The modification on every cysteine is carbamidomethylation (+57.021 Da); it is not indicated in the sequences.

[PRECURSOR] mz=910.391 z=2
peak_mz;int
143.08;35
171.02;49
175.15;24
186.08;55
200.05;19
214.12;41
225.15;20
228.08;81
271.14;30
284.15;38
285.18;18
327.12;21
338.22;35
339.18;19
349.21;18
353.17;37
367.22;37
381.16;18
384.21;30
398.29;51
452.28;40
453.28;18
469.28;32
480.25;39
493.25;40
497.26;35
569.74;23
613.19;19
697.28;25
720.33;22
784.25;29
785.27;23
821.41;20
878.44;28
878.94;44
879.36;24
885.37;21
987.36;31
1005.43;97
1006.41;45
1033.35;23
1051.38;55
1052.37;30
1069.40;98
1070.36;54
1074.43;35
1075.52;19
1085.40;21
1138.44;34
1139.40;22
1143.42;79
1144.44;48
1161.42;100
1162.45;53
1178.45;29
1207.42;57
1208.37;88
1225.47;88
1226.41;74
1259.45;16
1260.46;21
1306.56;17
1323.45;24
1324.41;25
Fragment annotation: 175.15 (y1); 349.21 (y3); 493.25 (y5); 697.28 (y7); 784.25 (y8); 885.37 (y9); 1069.40 (y11); 1323.45 (y13); 171.02 (b2); 284.15 (b3); 398.29 (b4); 497.26 (b5); 1138.44 (y12-H3PO4); 569.74 (y12-H3PO4 2+); 1225.47 (y13-H3PO4); 613.19 (y13-H3PO4 2+); 1324.41 (y14-H3PO4); 381.16 (b4-NH3); 480.25 (b5-NH3); 143.08 (a2); 469.28 (a5); 1070.36 (y11 13C); 1139.40 (y12-H3PO4 13C); 1226.41 (y13-H3PO4 13C)
Proposed peptides:
1. GLLNVSS(+79.97)PSTSGM(+15.99)GSSSR [0.95]
Molecular formula: C68H119N22O32PS
Theoretical neutral mass: 1818.7819 Da
Matched intensity: 38%
Source protein: Protein REVEILLE 8 (RVE8, Q8RWU3)
Residues whose order the peaks leave open: G1-L2, S6-S7, P8-S9, G12-M13, G14-S15

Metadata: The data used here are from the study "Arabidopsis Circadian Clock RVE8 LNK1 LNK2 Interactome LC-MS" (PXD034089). The sample derives from Arabidopsis thaliana. Spectrometer: Orbitrap Fusion Lumos. The fragment scans are low resolution (about ±0.5 m/z).